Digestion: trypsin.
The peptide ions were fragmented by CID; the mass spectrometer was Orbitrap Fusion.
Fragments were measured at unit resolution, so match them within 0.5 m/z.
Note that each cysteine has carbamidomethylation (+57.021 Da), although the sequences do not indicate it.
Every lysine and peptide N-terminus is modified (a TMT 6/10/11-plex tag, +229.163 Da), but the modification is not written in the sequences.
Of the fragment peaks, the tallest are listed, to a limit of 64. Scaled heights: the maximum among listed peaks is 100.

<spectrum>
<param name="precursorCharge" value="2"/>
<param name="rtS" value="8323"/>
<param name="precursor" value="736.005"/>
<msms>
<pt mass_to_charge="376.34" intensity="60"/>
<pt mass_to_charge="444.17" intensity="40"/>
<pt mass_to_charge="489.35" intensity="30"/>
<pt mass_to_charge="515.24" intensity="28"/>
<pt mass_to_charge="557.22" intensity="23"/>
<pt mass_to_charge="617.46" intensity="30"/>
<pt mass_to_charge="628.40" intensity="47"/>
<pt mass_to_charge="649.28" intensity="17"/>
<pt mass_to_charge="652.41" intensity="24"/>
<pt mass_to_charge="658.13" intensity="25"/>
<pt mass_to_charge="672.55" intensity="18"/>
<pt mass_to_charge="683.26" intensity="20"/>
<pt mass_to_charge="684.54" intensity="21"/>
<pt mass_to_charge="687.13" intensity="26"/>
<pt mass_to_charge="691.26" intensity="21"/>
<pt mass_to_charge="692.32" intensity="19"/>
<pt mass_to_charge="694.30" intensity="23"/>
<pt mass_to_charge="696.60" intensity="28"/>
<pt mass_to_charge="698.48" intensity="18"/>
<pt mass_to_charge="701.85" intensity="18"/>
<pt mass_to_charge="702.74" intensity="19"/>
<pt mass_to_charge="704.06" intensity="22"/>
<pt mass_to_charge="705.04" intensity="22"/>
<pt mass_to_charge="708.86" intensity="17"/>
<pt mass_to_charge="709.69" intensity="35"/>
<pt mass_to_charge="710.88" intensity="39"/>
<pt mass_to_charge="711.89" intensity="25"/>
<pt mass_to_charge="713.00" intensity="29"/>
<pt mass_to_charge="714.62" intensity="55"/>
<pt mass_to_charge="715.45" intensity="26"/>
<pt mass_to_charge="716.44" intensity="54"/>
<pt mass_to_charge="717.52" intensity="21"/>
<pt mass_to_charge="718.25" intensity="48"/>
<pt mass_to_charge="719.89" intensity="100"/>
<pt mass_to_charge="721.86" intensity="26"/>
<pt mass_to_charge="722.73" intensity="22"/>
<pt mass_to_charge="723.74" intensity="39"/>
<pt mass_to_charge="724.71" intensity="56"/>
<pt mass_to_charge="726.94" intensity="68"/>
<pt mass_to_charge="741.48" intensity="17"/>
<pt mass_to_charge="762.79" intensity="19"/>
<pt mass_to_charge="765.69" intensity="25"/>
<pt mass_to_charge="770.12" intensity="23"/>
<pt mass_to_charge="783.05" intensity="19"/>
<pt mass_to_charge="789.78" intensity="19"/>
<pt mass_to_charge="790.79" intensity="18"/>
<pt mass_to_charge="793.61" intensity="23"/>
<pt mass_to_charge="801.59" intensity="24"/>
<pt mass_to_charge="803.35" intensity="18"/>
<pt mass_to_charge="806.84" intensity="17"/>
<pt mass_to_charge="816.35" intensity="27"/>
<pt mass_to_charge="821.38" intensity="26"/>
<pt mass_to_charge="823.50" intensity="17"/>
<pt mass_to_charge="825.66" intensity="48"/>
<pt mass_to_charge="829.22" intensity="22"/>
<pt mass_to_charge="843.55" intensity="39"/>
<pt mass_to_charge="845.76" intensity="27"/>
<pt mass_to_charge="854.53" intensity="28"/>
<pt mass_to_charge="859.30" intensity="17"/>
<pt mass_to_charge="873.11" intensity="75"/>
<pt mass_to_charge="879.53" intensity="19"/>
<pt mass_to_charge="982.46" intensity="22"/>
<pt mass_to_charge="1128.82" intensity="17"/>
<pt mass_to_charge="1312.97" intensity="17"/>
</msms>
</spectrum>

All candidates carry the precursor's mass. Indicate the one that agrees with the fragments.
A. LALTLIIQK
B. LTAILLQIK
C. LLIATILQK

Final answer: B, LTAILLQIK.

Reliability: confident
Annotation: 376.34 y1, 489.35 y2, 617.46 y3, 843.55 y5, 1128.82 y8, 444.17 b2, 515.24 b3, 628.40 b4, 741.48 b5, 854.53 b6, 726.94 p-H2O(2+)